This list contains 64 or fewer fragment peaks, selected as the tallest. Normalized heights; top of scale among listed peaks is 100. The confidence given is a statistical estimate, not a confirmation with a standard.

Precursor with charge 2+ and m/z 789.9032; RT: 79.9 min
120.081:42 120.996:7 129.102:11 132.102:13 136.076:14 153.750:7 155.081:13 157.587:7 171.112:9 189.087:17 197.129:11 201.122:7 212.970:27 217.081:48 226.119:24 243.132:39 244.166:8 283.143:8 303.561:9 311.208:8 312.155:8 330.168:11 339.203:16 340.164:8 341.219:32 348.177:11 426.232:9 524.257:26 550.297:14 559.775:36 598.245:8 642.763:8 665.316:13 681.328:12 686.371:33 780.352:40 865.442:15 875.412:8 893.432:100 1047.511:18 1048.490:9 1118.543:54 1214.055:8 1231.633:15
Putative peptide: AVEHLDDLPGALSEL
ID confidence: 0.99
Monoisotopic mass: 1577.7937 Da
Matched intensity: 70%
Bond coverage: 9 of 14
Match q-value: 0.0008
Peptide ends: one end was not made by the enzyme
Peak assignments: 132.102 (y1) | 155.081 (internal PG) | 171.112 (b2) | 189.087 (internal SE-CO) | 201.122 (internal LS) | 217.081 (internal SE) | 226.119 (internal PGA) | 243.132 (y2-H2O) | 330.168 (y3-H2O) | 339.203 (internal LPGA) | 348.177 (y3) | 426.232 (internal PGALS) | 524.257 (b10^2) | 550.297 (b5) | 559.775 (b11^2) | 665.316 (b6) | 686.371 (y7) | 780.352 (b7) | 865.442 (a8) | 875.412 (b8-H2O) | 893.432 (b8) | 1047.511 (b10) | 1118.543 (b11) | 1231.633 (b12)

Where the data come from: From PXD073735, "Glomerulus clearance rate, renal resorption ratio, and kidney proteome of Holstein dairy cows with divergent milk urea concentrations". The sample was prepared from Bos taurus. Experimental condition: strain: German Holstein; material: kidney cortex and medulla; medium: total mixed ration, 15% crude protein. Proteolysis was carried out with trypsin. Data acquired on Q Exactive HF.